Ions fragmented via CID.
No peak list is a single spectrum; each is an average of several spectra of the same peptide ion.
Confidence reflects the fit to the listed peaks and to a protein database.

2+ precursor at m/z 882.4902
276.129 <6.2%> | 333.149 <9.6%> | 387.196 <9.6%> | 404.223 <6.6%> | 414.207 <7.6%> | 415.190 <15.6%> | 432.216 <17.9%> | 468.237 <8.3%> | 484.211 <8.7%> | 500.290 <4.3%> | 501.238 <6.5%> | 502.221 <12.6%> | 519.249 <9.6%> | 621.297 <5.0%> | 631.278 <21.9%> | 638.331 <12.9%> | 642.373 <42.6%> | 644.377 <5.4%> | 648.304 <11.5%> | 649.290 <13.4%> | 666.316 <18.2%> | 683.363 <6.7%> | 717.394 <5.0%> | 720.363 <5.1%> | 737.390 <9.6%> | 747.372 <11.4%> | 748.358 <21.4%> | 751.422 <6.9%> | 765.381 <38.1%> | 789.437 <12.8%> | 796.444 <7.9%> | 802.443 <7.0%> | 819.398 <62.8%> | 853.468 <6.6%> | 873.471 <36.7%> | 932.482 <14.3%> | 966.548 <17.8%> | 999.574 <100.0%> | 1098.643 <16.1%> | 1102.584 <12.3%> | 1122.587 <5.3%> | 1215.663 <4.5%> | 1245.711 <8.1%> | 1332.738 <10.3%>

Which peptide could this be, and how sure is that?
QFGVSFVPLFPGLVEK - 99%

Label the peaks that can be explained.
y9 (999.574), y6 (642.373), b7 (765.381), prec-H2O++ (873.471), b7-NH3 (748.358), b6 (666.316), b4 (432.216), y10 (1098.643), b4-NH3 (415.190), b6-NH3 (649.290), y7 (789.437), b5-NH3 (502.221), b6-H2O (648.304), b7-H2O (747.372), y12 (1332.738), a7 (737.390), b5 (519.249), b3 (333.149), y11 (1245.711), b4-H2O (414.207), a4 (404.223), b5-H2O (501.238), b2 (276.129), b10 (1122.587), y9++ (500.290)